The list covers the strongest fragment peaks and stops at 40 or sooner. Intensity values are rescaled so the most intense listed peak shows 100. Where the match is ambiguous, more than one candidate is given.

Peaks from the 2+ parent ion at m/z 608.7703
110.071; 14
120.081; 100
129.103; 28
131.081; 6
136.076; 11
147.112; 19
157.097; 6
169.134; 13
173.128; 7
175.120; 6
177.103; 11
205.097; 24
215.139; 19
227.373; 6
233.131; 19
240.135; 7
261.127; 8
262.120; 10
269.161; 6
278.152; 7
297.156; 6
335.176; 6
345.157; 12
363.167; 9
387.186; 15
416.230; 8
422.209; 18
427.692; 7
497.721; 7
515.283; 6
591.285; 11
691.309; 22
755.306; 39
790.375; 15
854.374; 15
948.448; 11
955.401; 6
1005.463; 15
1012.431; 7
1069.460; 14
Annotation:
120.081,immonium F
129.103,y1-H2O
147.112,y1
177.103,a2
205.097,b2
261.127,y2-NH3
262.120,b3
278.152,y2
335.176,y3
345.157,b4-H2O
363.167,b4
422.209,y4
427.692,y8++
497.721,y10-H2O++
691.309,y7-CH4SO
755.306,y7
790.375,y8-CH4SO
854.374,y8
948.448,y10-CH4SO
1005.463,y11-CH4SO
1012.431,y10
1069.460,y11
Proposed peptide: FGGTVM[Oxidation]GESGMK
Estimated confidence: 0.99
Elemental formula: C50H81N13O18S2; Monoisotopic mass: 1215.5264 Da; Precursor mass error: -0.3 ppm; Bonds covered: 9 of 11; Organism: Homo sapiens; Cleavage: one end was not made by the enzyme

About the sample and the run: In terms of species, the sample is from Homo sapiens. Recorded for this sample: strain: ARPE-19; material: small extracellular vesicles. The digest was prepared with trypsin. Spectrometer: Q Exactive HF.